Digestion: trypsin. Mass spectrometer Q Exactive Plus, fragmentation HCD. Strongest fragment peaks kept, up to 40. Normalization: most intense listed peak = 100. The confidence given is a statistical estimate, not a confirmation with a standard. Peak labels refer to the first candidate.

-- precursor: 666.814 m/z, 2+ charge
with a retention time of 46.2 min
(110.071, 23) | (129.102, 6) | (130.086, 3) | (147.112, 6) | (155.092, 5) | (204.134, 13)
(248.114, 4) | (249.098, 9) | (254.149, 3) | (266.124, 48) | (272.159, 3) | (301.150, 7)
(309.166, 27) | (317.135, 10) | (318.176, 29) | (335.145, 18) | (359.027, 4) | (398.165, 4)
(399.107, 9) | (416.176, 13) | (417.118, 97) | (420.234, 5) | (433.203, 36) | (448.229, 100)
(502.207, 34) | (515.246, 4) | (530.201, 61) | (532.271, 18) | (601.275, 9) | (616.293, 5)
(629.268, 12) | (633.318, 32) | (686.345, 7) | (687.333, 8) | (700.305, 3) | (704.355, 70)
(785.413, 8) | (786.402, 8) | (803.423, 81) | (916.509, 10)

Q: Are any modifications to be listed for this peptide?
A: Yes. Present: trioxidation on C3.

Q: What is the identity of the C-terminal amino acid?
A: That is lysine (K).

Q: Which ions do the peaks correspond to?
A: 147.112 y_1 | 204.134 y_2 | 318.176 y_3 | 433.203 y_4 | 532.271 y_5 | 633.318 y_6 | 704.355 y_7 | 803.423 y_8 | 916.509 y_9 | 266.124 b_2 | 417.118 b_3 | 530.201 b_4 | 629.268 b_5 | 700.305 b_6 | 129.102 y_1-18 | 130.086 y_1-17 | 301.150 y_3-17 | 416.176 y_4-17 | 515.246 y_5-17 | 616.293 y_6-17 | 686.345 y_7-18 | 687.333 y_7-17 | 785.413 y_8-18 | 786.402 y_8-17 | 248.114 b_2-18 | 249.098 b_2-17 | 399.107 b_3-18 | 502.207 a_4 | 601.275 a_5 | 254.149 int. VAT-18 | 272.159 int. VAT | 110.071 Imm-H

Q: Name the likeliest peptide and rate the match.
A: HQC[Trioxidation]IVATVDNGK
Confidence in the match: good, 90%
Other possibilities: nothing close

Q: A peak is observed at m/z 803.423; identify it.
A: m/z 803.423 = y_8; the last 8 residues (VATVDNGK), charge 1+.